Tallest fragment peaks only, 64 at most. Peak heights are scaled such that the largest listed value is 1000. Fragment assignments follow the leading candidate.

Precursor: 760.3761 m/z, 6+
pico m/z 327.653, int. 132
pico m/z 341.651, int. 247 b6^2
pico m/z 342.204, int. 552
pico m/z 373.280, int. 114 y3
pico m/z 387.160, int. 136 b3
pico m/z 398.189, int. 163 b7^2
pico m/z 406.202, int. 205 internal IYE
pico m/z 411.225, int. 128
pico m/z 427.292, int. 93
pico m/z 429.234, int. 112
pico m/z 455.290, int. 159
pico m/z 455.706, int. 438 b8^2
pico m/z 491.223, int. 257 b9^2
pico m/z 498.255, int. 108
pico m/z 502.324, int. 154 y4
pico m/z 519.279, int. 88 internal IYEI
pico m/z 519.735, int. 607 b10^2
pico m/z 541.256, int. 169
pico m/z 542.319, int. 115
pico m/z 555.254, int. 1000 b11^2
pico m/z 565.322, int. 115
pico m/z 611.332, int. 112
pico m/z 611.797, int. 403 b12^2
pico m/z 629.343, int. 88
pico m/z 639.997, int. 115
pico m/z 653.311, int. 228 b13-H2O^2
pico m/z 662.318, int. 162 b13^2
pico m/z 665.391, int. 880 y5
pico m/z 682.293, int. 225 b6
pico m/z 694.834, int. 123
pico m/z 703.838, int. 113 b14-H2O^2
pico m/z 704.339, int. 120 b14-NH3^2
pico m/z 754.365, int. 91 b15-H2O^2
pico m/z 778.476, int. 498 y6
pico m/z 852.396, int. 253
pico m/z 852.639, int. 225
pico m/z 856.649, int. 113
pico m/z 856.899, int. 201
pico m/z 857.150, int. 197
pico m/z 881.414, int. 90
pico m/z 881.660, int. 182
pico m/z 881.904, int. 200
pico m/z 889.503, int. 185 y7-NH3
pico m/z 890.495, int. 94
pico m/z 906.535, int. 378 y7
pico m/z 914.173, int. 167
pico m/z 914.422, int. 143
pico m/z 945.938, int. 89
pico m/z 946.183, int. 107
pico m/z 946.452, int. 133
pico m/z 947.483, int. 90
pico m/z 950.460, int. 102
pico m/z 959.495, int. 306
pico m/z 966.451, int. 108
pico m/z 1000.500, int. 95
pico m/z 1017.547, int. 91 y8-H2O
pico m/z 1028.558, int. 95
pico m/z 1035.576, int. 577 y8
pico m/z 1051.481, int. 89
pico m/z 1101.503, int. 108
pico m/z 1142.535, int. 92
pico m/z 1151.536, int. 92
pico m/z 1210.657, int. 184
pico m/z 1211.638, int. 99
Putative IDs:
- DRN[Deamidated]GTHLDAGALTTTFEELHFEIKPHDDC[Carbamidomethyl]TVEQIYEILK, good, 85%
Elemental formula: C200H306N52O68S
Monoisotopic mass: 4556.1806 Da
Backbone bonds with an ion: 15 of 38
Organism: Homo sapiens
Precursor neutral mass: 4556.213 Da
Stretches of unproven order: D1-N3, G4-H6, T14-V31, I37-K39

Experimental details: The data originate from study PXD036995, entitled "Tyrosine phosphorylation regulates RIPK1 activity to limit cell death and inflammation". The sample analysed here came from Homo sapiens. The study asks how tyrosine phosphorylation of RIPK1 regulates TNF-induced cell death and inflammation. For the proteomics part, Flag-tagged human RIPK1 was overexpressed in HEK293T cells and immunoprecipitated to identify associated proteins, including candidate kinases, by LC-MS/MS of excised gel bands. Sample details: strain: HEK293T; material: cells; genotype: overexpression of Flag-tagged human RIPK1; treatment: anti-Flag pull-down of Flag-RIPK1; extract: anti-Flag immunoprecipitate, in-gel tryptic digest. The enzyme used for digestion was trypsin. Fragment spectra were generated by HCD and measured on Orbitrap Fusion.